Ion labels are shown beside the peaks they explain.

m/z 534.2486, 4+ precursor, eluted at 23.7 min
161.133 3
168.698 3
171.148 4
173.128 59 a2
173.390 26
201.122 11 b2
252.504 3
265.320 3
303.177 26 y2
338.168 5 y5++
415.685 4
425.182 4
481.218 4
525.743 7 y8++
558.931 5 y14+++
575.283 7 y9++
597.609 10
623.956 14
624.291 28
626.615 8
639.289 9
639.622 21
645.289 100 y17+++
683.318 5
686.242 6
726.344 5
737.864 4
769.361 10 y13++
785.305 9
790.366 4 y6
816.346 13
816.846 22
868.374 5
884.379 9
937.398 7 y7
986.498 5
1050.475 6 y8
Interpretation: SLGSDHSSDVVLM[Oxidation]DEKDQR, 99%
Calculated monoisotopic mass: 2132.9644 Da | Matched intensity: 52% | Species: Ferrimicrobium acidiphilum | Measured neutral mass: 2132.965 Da

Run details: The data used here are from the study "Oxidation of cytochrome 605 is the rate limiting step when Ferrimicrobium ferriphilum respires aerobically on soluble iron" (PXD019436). Sample origin: Ferrimicrobium acidiphilum DSM 19497. The sample: run type: fraction series; strain: DSM 19497; material: cells; fraction: basic reverse phase fraction 03. Digestion of the proteins employed trypsin. Recorded with HCD fragmentation (instrument: Orbitrap Fusion).